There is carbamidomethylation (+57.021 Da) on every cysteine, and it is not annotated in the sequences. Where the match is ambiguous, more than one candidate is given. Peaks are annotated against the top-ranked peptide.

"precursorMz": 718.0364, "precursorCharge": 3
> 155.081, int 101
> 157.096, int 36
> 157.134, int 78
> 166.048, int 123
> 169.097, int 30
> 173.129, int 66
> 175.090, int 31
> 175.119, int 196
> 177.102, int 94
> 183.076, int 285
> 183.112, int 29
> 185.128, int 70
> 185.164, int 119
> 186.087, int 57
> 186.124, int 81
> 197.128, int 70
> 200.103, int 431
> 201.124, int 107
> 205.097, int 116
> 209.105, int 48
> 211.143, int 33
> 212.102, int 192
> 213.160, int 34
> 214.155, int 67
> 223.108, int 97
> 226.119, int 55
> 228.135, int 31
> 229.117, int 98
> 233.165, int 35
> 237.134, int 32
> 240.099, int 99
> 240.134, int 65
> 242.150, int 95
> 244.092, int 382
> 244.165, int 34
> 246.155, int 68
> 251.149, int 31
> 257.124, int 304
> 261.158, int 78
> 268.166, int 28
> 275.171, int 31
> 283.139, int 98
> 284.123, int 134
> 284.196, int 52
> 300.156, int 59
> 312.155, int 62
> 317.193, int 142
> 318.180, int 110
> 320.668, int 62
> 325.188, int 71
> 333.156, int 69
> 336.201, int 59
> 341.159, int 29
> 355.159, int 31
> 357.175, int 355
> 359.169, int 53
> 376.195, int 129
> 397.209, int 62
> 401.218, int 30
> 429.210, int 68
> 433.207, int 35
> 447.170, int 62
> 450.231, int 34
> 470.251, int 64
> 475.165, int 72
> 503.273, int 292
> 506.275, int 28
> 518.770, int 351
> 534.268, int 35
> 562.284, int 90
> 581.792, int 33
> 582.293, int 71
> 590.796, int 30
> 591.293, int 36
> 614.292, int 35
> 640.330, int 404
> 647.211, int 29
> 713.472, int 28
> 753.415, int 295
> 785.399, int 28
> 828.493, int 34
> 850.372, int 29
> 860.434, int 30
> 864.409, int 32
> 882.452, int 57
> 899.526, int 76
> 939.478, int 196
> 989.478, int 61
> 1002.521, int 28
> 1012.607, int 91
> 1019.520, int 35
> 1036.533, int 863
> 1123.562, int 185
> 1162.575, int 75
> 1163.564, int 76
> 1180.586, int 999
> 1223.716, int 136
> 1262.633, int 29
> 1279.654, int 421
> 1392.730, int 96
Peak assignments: PG internal = 155.081; VG internal = 157.096; y1 = 175.119; GF-CO internal = 177.102; b2-NH3 = 183.076; LV-CO internal = 185.164; QG internal = 186.087; b2 = 200.103; ID-CO internal = 201.124; GF internal = 205.097; LV internal = 213.160; QL-CO internal = 214.155; ID internal = 229.117; FI-CO internal = 233.165; b3-NH3 = 240.099; QL internal = 242.150; DQ internal = 244.092; y2 = 246.155; LH internal = 251.149; b3 = 257.124; FI internal = 261.158; PGE internal = 284.123; GEL internal = 300.156; y5-NH3^2 = 312.155; y3 = 317.193; GFI internal = 318.180; y5^2 = 320.668; QGF internal = 333.156; IDQ internal = 357.175; PGEL internal = 397.209; GFID internal = 433.207; y4 = 503.273; y9^2 = 518.770; PGELH internal = 534.268; y10^2 = 562.284; y11-H2O^2 = 581.792; y11^2 = 590.796; y11^2 13C = 591.293; b6-H2O = 614.292; y5 = 640.330; y6 = 753.415; y7 = 882.452; y8 = 939.478; y9 = 1036.533; y10 = 1123.562; y11-H2O = 1162.575; y11-NH3 = 1163.564; y11 = 1180.586; y12-NH3 = 1262.633; y12 = 1279.654; y13 = 1392.730
ID: AQGFIDQLVGSPGELHWAAR
Posterior probability: 99%
Modified residues: none | Mass error: +0.6 ppm | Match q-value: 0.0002 | Precursor neutral mass: 2151.087 Da | Residues whose order the peaks leave open: A1-Q2, F4-Q7
Probable second peptide in the scan: NVPNLADVNLLVR, charge 2, m/z 718.91; its peaks: y7 = 828.493; y8 = 899.526; y9 = 1012.607; y11 = 1223.716

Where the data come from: Source organism: Hyphomicrobium sp. MC8b. Cell pellets lysed in LDS buffer with bead beating; short SDS-PAGE, single gel band in-gel trypsin digestion; nanoLC C18 90-min gradient on Q Exactive HF, Top20 data-dependent HCD, label-free quantification. Experimental condition: strain: MC8b; material: cells; medium: mineral minimal medium; time: exponential phase; genome: PRJEB40967. Proteins were digested with trypsin. The mass spectrometer was Q Exactive HF.